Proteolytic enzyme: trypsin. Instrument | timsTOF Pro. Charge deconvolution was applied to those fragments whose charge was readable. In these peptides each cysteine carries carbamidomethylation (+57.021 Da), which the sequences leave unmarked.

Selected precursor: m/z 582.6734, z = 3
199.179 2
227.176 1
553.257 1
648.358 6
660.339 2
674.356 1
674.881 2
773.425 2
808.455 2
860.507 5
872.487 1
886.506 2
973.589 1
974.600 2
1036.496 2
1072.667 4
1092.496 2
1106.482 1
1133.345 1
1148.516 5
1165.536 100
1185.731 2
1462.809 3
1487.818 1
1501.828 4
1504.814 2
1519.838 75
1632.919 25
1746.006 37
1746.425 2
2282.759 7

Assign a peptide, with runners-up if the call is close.
  LLGNM(diox)IVIVLGHHLGK, 90%

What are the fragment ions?
648.358 → y6
860.507 → y8
973.589 → y9
1072.667 → y10
1185.731 → y11
674.881 → y12^2
1462.809 → y13
1519.838 → y14
1632.919 → y15
227.176 → b2
674.356 → b6
773.425 → b7
886.506 → b8
808.455 → y15-NH3^2
199.179 → a2
1746.006 → parent

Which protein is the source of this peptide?
Hemoglobin subunit beta-1 (Hbb-b1, P02088), residues 106 to 121; number of other genes with the same peptide: 3.

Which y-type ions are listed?
y6, y8, y9, y10, y11, y12, y13, y14 and y15.

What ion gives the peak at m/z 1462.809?
Peak m/z 1462.809 -> y13: the last 13 residues (NMIVIVLGHHLGK), charge 1+.

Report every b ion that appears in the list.
b2, b6, b7 and b8.